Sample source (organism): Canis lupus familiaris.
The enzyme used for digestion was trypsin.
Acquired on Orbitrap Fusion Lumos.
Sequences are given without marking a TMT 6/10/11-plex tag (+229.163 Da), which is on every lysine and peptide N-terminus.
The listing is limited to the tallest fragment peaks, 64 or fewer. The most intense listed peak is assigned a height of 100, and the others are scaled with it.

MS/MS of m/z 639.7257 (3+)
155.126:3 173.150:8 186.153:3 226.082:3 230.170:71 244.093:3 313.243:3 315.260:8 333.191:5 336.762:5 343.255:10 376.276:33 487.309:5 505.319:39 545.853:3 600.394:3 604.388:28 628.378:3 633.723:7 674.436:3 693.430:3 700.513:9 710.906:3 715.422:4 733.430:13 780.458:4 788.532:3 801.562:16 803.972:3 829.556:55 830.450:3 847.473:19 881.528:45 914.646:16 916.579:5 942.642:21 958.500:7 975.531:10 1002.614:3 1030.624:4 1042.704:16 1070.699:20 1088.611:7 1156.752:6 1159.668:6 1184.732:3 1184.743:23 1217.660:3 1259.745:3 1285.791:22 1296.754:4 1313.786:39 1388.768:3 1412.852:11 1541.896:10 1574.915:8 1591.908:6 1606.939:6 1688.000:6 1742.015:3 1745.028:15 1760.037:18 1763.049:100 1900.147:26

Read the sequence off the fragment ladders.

Precursor m/z = 639.7257, charge = 3+, neutral mass = 1916.155 Da.

In the y series, reading runs from the C-terminus and begins at water plus a proton (19.018):
y1 376.276: +357.258 = K(+229.16)
y2 505.319: +129.043 = E
y3 604.388: +99.069 = V
y4 733.430: +129.042 = E
y5 847.473: +114.043 = N
y6 975.531: +128.058 = Q
y7 1088.611: +113.080 = L/I
y8 1217.660: +129.049 = E
y9 1574.915: +357.255 = K(+229.16)
Gap between the last y ion and the whole peptide (MH+): 342.25 = L/I with the terminal +229.16

b ladder, read from the N-terminal end, beginning with a proton (1.007):
b1 343.255: +342.248 = L/I with the terminal +229.16
b2 700.513: +357.258 = K(+229.16)
b3 829.556: +129.043 = E
b4 942.642: +113.086 = L/I
b5 1070.699: +128.057 = Q
b6 1184.743: +114.044 = N
b7 1313.786: +129.043 = E
b8 1412.852: +99.066 = V
b9 1541.896: +129.044 = E
Remainder from the last b ion to MH+ minus water: 357.26 = K(+229.16)

The matched peptide is LKELQNEVEK, calculated mass 1916.155 Da. These steps cannot tell L from I.

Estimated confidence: near certain, 99%
Peak identities:
y1: 376.276
y2: 505.319
y3: 604.388
y4: 733.430
y5: 847.473
y6: 975.531
y7: 1088.611
y8: 1217.660
y9: 1574.915
b1: 343.255
b2: 700.513
b3: 829.556
b4: 942.642
b5: 1070.699
b6: 1184.743
b7: 1313.786
b8: 1412.852
b9: 1541.896
y2-H2O: 487.309
y4-H2O: 715.422
y5-NH3: 830.450
y6-NH3: 958.500
b7-NH3: 1296.754
a1: 315.260
a3: 801.562
a4: 914.646
a5: 1042.704
a6: 1156.752
a7: 1285.791
p-H2O³⁺: 633.723
int(NE-H2O): 226.082
int(NE): 244.093
int(KEL): 600.394
intact tag: 230.170